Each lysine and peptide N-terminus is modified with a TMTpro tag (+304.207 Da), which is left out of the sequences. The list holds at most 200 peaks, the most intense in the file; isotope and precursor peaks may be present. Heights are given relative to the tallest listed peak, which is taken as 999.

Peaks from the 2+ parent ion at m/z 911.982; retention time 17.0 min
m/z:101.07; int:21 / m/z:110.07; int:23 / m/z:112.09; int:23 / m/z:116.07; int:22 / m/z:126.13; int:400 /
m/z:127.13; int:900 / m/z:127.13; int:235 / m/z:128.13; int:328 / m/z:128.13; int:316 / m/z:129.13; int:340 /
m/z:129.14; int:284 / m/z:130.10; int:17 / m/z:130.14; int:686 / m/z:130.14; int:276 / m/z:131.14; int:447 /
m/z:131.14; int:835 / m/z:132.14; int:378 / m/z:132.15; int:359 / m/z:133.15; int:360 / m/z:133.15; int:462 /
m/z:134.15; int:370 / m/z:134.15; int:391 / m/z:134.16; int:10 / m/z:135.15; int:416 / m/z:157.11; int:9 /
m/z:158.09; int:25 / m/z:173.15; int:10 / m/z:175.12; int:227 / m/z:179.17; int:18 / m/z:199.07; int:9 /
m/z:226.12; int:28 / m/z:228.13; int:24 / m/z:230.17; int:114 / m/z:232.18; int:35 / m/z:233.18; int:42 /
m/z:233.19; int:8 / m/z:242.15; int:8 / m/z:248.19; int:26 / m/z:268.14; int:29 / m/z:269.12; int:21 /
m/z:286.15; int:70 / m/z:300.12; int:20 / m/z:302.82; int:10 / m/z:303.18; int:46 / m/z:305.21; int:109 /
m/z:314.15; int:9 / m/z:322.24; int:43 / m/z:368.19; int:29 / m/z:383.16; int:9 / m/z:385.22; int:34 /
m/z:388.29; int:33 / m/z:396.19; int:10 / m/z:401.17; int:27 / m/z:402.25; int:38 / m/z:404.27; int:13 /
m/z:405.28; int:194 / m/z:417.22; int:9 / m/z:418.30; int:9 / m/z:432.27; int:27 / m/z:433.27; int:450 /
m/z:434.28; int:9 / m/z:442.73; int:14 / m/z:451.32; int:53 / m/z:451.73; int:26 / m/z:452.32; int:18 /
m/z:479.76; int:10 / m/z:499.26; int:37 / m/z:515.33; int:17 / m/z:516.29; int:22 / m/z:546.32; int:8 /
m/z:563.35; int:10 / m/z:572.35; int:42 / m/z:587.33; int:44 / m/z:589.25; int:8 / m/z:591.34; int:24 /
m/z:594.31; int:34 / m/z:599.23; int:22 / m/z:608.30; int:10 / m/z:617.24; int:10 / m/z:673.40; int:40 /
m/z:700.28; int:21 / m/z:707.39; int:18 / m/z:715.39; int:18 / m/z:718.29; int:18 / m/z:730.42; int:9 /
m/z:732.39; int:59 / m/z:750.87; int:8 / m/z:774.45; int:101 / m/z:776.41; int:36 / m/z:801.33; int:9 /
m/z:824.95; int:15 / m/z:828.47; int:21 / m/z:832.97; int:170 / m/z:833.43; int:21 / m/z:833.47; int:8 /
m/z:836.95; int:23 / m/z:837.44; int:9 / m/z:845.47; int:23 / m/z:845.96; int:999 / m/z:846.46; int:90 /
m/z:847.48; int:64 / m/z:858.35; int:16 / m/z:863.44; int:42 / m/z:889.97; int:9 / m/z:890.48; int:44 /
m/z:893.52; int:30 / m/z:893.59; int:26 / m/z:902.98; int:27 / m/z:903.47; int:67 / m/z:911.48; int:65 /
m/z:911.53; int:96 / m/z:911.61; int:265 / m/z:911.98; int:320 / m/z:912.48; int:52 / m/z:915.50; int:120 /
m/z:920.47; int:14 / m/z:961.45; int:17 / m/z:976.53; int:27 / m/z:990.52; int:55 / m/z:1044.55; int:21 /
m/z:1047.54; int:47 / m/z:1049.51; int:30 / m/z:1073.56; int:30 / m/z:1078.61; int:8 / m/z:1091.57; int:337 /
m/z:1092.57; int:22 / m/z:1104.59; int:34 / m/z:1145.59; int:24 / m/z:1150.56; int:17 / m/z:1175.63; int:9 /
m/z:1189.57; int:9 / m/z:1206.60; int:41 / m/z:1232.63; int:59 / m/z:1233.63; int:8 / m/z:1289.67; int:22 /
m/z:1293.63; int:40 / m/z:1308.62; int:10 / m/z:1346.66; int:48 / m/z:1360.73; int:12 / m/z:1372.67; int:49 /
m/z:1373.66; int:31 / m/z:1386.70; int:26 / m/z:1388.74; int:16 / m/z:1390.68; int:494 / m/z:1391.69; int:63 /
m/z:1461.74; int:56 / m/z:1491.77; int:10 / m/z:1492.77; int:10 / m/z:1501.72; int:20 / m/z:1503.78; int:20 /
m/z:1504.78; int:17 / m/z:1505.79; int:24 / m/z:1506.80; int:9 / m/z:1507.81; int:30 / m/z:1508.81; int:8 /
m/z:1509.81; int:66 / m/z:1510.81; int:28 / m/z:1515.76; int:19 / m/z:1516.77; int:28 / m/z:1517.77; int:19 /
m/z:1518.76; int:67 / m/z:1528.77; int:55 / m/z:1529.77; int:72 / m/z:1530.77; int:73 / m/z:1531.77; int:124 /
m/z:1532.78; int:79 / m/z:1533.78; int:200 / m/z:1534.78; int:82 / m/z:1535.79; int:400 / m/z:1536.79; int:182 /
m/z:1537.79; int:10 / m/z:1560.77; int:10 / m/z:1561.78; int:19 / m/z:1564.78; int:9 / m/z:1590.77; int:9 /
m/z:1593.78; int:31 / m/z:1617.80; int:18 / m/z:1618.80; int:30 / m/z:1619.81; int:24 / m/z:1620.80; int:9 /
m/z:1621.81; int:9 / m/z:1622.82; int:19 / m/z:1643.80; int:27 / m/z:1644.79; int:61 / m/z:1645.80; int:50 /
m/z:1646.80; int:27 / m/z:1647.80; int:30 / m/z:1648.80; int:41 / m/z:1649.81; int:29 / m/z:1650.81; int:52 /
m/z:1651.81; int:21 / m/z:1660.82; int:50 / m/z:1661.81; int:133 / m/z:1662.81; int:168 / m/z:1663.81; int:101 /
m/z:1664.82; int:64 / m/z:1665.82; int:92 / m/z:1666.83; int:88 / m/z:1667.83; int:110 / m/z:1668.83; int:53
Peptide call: QPSDTSETTGLVQR - 0.99
PTMs: only the fixed ones
Chemical formula: C69[13C]7H128N20[15N]2O29
Theoretical neutral mass: 1821.9393 Da
Share of listed intensity explained: 62%
Cleavages seen: 13 of 13
Protein match: Rho guanine nucleotide exchange factor 11 (Arhgef11, Q68FM7)
Protein positions: 33-46
Taxon: Mus musculus
Observed mass: 1821.949 Da
Order not fixed by the main ion series: none
Annotated peaks:
y1 175.12
y2 303.18
y3 402.25
y4 515.33
y5 572.35
y6 673.40
y7 774.45
y9 990.52
y10 1091.57
y11 1206.60
y12 1293.63
y13 1390.68
b1 433.27
b4 732.39
b5 833.43
b6 920.47
b7 1049.51
b8 1150.56
b10 1308.62
y1-H2O 157.11
y1-NH3 158.09
y2-NH3 286.15
y3-NH3 385.22
y10-H2O 1073.56
y11-NH3 1189.57
y13-H2O 1372.67
a1 405.28
precursor-H2O²⁺ 902.98
precursor-NH3²⁺ 903.47
precursor²⁺ 911.98
int(PSD) 300.12
int(PSDT) 401.17
int(PSDTSE) 617.24
Q immonium 101.07
R-NH3 immonium 112.09
tag ion 305.21
tag reporter 126.13
tag reporter 127.13
tag reporter 127.13
tag reporter 128.13
tag reporter 128.13
tag reporter 129.13
tag reporter 129.14
tag reporter 130.14
tag reporter 130.14
tag reporter 131.14
tag reporter 131.14
tag reporter 132.14
tag reporter 132.15
tag reporter 133.15
tag reporter 133.15
tag reporter 134.15
tag reporter 134.15
tag reporter 134.16
tag reporter 135.15
b1 M+1 434.28
precursor²⁺ M+1 912.48
y10 M+1 1092.57
y13 M+1 1391.69

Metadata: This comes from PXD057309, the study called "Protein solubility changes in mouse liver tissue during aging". The specimen is from Mus musculus. The sample: run type: fraction series; material: liver; fraction: 15. Proteins were cut into peptides with trypsin. The instrument was Orbitrap Exploris 480, and the fragmentation method was HCD.